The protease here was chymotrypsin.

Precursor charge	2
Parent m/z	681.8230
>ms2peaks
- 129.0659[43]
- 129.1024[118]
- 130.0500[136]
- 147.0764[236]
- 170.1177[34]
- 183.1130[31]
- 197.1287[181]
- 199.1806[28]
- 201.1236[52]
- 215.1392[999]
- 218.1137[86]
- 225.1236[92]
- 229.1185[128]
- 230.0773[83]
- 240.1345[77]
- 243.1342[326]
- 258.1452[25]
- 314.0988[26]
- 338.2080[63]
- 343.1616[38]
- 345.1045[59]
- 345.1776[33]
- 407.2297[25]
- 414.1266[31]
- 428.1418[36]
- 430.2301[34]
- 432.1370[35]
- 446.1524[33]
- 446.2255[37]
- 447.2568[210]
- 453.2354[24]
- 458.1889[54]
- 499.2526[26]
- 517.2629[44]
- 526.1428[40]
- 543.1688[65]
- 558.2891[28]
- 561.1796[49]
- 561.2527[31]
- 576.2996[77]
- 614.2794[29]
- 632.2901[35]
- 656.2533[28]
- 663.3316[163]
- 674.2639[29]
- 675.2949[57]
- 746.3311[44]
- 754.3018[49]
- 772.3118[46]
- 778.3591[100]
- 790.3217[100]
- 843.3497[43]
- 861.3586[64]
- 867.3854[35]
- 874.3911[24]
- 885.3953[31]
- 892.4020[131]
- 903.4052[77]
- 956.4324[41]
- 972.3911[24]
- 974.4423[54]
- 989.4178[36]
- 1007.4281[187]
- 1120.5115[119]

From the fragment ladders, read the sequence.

With m/z 681.8230 and charge 2+, the precursor has a neutral mass of 1361.631 Da.

Reading the y ions from the C-terminus, with water plus a proton (19.018) as the start:
y1 147.0764: +128.0586 = Q
y2 218.1137: +71.0373 = A
y4 447.2568: +229.1431 = a gap that fits K + T (order open)
y5 576.2996: +129.0428 = E
y6 663.3316: +87.0320 = S
y7 778.3591: +115.0275 = D
y8 892.4020: +114.0429 = N
y9 1007.4281: +115.0261 = D
y10 1120.5115: +113.0834 = L/I
Gap between the last y ion and the whole peptide (MH+): 242.13 = a gap that fits E + L/I, or K + N (order open)

The steps fix (242.13 Da)LDNDSE(229.1431 Da)AQ, where a mass stands for residues that they leave open. Mass does not tell L from I, so L stands for either.

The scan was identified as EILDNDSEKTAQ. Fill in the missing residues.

Gap 242.13 -> EI (242.127)
Gap 229.1431 -> KT (229.143)
Calculated mass 1361.631 Da; observed 1361.631 Da.

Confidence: 99%
Explained peaks: y1-H2O = 129.0659; y1-NH3 = 130.0500; y1 = 147.0764; internal-LD-CO = 201.1236; a2 = 215.1392; y2 = 218.1137; b2-H2O = 225.1236; internal-LD = 229.1185; internal-DN = 230.0773; internal-EK-H2O = 240.1345; b2 = 243.1342; internal-EK = 258.1452; b3-H2O = 338.2080; internal-LDN = 343.1616; internal-DND = 345.1045; internal-SEK = 345.1776; y4-NH3 = 430.2301; internal-DNDS = 432.1370; internal-NDSE = 446.1524; internal-SEKT = 446.2255; y4 = 447.2568; b4-H2O = 453.2354; internal-LDND = 458.1889; y5-H2O = 558.2891; y5 = 576.2996; y6 = 663.3316; y7 = 778.3591; y8-H2O = 874.3911; y8 = 892.4020; y9-H2O = 989.4178; y9 = 1007.4281; y10 = 1120.5115